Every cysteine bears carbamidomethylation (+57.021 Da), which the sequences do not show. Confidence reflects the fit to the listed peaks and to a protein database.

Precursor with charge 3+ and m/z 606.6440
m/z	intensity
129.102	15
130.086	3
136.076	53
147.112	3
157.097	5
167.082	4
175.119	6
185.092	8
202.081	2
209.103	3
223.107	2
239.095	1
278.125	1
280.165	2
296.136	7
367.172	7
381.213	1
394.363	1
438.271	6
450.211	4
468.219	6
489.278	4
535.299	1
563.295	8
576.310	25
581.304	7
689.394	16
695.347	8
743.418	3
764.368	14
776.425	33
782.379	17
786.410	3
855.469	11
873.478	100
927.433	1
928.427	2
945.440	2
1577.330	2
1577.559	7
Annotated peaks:
136.076 Y immonium
157.097 internal-PS-CO
167.082 internal-PS-H2O
175.119 y1
185.092 internal-PS
202.081 internal-NS
209.103 internal-AH
278.125 b3-H2O
296.136 b3
367.172 b4
450.211 b5-H2O
468.219 b5
489.278 y4
563.295 b6-H2O
576.310 y5
581.304 b6
689.394 y6
695.347 b7
764.368 b8-H2O
776.425 y7
782.379 b8
855.469 y8-H2O
873.478 y8
927.433 b9-H2O
945.440 b9
Possible identities:
1) SAHATLNSYPSISSNIR	near certain
Modifications: none
Formula: C77H124N24O27
Calculated mass: 1816.9068 Da
Matched intensity: 87%
Cleavages seen: 12 of 16
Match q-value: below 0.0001
Protein match: Serine/threonine-protein phosphatase (A0A3Q0KL25)
Residues: 566-582
Measured neutral mass: 1816.910 Da

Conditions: In terms of species, the sample is from Schistosoma mansoni. The sample: material: esophageal fragment; time: adult, 45 days after mouse infection. Enzyme used for proteolysis: trypsin.